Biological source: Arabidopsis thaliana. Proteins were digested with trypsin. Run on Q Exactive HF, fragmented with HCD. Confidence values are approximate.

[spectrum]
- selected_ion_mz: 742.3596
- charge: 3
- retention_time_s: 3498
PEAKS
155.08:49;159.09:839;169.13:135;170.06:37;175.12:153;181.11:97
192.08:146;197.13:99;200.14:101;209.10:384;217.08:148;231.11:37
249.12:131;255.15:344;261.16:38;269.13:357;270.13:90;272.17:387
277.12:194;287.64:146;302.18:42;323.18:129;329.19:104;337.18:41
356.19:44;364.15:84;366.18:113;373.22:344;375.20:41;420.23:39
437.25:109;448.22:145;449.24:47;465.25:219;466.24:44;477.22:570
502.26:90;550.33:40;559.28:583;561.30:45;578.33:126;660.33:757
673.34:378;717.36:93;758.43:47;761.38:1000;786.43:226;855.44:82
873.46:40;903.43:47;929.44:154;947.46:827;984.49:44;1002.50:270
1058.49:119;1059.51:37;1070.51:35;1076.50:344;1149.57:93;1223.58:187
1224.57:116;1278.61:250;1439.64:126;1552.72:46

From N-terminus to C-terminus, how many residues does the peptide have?
Peptide length = 20 residues.

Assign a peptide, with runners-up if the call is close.
AHPGNPVISEFEWTTGETPR
Match confidence: near certain
Alternatives: nothing close

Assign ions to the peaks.
155.08 is int PG; 159.09 is imm W; 169.13 is int PV-CO; 175.12 is y1; 181.11 is a2; 197.13 is int PV; 209.10 is b2; 217.08 is int SE; 249.12 is int EF-CO; 255.15 is y2-NH3; 269.13 is int PGN; 272.17 is y2; 277.12 is int EF; 287.64 is b6^2; 337.18 is b7^2; 356.19 is y3-NH3; 364.15 is int SEF; 366.18 is int PGNP; 373.22 is y3; 465.25 is int PGNPV; 477.22 is b5; 502.26 is y4; 559.28 is y5; 578.33 is int PGNPVI; 660.33 is y6; 673.34 is b7; 758.43 is a8; 761.38 is y7; 786.43 is b8; 855.44 is b9-H2O; 873.46 is b9; 929.44 is y8-H2O; 947.46 is y8; 984.49 is b10-H2O; 1002.50 is b10; 1058.49 is y9-H2O; 1076.50 is y9; 1149.57 is b11; 1223.58 is y10; 1278.61 is b12; 1439.64 is y12; 1552.72 is y13

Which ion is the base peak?
Peak m/z 761.38 -> y7: the last 7 residues (TTGETPR), charge 1+.

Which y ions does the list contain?
y1, y2, y3, y4, y5, y6, y7, y8, y9, y10, y12 and y13.

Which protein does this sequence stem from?
Methyl-CpG-binding domain-containing protein 10 (MBD10, Q9XI36), residues 57 to 76; it is shared, with other genes numbering 3.